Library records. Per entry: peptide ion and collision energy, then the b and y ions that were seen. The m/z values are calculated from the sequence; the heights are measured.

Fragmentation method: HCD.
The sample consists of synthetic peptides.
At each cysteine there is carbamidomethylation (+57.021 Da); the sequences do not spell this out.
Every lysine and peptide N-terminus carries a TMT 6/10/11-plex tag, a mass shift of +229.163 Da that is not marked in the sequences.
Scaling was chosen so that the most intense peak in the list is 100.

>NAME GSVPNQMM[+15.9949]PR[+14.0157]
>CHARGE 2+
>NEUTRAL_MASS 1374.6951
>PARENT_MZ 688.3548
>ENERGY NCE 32
# m/e	I(rel) (%)	annotation
473.292	100	b_3
903.418	47	y_7
374.224	35	b_2
189.135	29	y_1
943.487	25	b_7
1090.522	25	b_8
286.187	21	y_2
812.446	20	b_6
684.388	15	b_5
287.192	9	b_1

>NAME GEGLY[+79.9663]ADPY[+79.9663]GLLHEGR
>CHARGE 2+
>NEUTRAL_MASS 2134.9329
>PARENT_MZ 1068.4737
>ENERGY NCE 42
# m/e	I(rel) (%)	annotation
1121.514	100	y_9
1015.434	99	b_7
416.234	98	b_2
232.140	91	y_2
473.256	88	b_3
586.340	81	b_4
175.119	75	y_1
287.192	62	b_1
498.242	55	y_4
361.183	38	y_3
829.369	34	b_5
611.326	29	y_5
900.407	18	b_6
781.432	17	y_7
724.410	10	y_6

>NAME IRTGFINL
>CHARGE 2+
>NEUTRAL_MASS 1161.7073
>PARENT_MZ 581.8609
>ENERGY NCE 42
# m/e	I(rel) (%)	annotation
402.750	100	b_5^2
804.493	69	b_5
459.292	53	b_6^2
516.314	51	b_7^2
246.145	43	y_2
343.254	37	b_1
132.102	31	y_1
329.216	31	b_4^2
657.424	24	b_4
917.577	16	b_6
820.468	14	y_7
499.355	8	b_2
1031.620	6	b_7
359.229	2	y_3